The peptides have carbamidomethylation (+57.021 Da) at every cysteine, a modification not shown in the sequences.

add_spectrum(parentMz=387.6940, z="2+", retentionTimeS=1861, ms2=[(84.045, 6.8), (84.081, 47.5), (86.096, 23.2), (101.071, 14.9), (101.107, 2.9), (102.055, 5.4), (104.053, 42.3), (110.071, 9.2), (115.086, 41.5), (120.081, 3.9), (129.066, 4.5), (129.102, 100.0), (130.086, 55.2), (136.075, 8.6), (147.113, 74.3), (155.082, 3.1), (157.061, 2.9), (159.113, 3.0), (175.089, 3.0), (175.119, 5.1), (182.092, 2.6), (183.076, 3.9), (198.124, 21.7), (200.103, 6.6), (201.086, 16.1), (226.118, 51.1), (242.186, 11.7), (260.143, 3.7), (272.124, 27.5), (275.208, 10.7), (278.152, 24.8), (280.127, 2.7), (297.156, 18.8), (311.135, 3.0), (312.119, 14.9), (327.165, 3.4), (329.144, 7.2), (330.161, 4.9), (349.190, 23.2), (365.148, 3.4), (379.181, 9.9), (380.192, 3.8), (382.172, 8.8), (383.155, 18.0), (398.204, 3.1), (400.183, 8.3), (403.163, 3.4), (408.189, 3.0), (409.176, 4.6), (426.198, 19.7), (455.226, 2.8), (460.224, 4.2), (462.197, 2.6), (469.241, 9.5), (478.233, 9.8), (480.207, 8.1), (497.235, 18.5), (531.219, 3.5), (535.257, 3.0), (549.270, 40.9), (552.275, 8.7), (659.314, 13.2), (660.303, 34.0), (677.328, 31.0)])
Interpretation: PQAEAMK
Match probability: 0.99
Mods: none
Bond coverage: 6 of 6
Protein: Adenylate kinase (adk, Q1LR08)
Taxon: Cupriavidus metallidurans
Specificity: one end was not made by the enzyme
Stretches of unproven order: none
Peak labels:
ion	m/z
y1-18	129.102
y1	147.113
y1-17	130.086
b2	226.118
immonium K-17	84.081
immonium M	104.053
y5	549.270
y6-17	660.303
y6	677.328
internal-AEA	272.124
y2	278.152
y3	349.190
a2	198.124
b4	426.198
b3	297.156
b5	497.235
internal-AE	201.086
immonium Q	101.071
y6-18	659.314
parent-17^2	379.181
y4	478.233
a5	469.241
internal-QAEA	400.183
b5-17	480.207
internal-QAE	329.144
immonium E-18	84.045
internal-QA	200.103
immonium E	102.055
y6-18^2	330.161
b4-17	409.176
y4-18	460.224
internal-AE-18	183.076
y2-18	260.143
internal-AEAM	403.163
a4	398.204
b4-18	408.189
internal-QAE-18	311.135
immonium K	101.107
b3-17	280.127

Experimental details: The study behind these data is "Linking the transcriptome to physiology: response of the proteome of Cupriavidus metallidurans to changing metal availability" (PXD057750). Sample origin: Cupriavidus metallidurans CH34. Conditions of this sample: medium: Tris-buffered mineral salt medium with sodium gluconate. Digestion: trypsin. Acquisition: HCD on Orbitrap Exploris 480.